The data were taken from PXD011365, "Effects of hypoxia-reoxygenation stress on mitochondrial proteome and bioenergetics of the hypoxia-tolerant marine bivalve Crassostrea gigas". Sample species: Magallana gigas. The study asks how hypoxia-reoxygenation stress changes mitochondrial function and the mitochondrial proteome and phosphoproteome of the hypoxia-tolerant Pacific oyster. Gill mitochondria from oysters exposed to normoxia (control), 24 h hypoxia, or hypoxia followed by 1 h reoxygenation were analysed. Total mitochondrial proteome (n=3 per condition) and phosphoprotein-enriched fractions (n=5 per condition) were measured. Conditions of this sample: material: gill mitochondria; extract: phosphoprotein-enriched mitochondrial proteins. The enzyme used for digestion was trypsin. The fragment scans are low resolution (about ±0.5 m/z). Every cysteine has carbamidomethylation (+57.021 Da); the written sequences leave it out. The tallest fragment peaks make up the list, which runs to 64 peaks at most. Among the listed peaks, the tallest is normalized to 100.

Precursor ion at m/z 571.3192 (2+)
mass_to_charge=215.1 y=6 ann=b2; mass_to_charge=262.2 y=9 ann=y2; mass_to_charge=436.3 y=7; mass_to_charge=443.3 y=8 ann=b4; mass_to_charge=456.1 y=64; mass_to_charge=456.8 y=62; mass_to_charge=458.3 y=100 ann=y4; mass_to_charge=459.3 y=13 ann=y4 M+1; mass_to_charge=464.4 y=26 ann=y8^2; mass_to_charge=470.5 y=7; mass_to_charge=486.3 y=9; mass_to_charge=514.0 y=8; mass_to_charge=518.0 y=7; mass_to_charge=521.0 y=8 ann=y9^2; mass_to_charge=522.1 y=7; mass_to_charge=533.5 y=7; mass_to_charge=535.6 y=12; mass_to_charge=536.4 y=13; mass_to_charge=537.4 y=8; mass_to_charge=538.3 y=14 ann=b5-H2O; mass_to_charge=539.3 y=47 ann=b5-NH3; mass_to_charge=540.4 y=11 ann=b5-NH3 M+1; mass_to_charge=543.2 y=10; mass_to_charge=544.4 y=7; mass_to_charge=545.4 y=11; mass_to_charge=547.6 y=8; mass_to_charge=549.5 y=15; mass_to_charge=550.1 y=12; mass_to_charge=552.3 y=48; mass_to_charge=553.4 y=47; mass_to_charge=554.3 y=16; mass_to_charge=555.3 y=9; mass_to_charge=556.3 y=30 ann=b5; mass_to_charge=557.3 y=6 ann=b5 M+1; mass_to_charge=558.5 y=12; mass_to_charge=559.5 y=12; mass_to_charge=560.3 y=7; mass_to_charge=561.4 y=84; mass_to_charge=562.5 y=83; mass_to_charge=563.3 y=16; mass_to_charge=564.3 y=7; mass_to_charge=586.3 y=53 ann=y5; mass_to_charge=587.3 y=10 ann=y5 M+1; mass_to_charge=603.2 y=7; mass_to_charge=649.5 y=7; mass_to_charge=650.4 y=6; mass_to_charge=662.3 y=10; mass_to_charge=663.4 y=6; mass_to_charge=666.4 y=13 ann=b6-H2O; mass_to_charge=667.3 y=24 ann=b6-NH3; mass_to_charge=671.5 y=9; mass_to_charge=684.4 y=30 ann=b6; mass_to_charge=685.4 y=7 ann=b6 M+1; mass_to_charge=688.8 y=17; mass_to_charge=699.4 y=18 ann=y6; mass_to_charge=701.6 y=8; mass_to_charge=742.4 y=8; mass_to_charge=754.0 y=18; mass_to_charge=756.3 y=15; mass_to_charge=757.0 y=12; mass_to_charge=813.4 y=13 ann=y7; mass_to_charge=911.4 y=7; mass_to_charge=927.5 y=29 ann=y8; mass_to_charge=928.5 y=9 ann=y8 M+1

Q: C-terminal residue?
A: R (arginine).

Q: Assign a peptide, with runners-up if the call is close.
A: TLNNLQPVSR (prob. 99%)

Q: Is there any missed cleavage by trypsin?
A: Zero.

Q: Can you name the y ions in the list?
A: y2, y4, y5, y6, y7, y8 and y9.

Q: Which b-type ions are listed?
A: b2, b4, b5 and b6.

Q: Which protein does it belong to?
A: Bullous pemphigoid antigen 1, isoforms 1/2/3/4 (CGI_10005879, K1PNP9), residues 9285 to 9294 (other genes whose proteins hold it: 1).